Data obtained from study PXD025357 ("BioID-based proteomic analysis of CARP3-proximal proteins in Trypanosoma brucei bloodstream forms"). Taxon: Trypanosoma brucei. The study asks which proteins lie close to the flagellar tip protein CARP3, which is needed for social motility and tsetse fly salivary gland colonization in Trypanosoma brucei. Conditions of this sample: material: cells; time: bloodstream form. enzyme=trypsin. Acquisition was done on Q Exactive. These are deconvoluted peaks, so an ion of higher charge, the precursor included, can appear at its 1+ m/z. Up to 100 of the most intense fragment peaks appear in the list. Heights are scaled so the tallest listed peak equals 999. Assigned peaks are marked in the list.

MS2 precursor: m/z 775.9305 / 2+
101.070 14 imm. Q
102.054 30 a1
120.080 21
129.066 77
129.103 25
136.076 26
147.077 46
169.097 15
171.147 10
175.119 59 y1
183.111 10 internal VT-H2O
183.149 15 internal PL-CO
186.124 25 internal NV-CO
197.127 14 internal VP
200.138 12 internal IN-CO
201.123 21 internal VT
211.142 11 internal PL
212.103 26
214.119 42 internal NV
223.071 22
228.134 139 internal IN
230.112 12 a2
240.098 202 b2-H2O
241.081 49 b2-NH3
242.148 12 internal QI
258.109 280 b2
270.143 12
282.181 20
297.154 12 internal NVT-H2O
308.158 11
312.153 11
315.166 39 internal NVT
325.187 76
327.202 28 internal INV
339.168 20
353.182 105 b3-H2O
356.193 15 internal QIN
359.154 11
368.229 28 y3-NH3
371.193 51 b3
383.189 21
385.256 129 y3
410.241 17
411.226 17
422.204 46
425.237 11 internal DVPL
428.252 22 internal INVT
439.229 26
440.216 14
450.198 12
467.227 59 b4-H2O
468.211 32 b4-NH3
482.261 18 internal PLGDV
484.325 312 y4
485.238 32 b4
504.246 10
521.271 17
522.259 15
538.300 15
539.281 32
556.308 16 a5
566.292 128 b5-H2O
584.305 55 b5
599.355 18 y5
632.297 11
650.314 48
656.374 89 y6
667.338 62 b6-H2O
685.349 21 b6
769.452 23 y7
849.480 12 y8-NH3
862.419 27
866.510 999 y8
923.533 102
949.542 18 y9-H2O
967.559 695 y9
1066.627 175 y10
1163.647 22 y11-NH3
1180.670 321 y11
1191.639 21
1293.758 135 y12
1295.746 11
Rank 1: EQINVTPLGDVPLR
Match probability: 50%
Other contenders: EQLNVTPLGDVPLR (50%)
Measured neutral mass: 1549.846 Da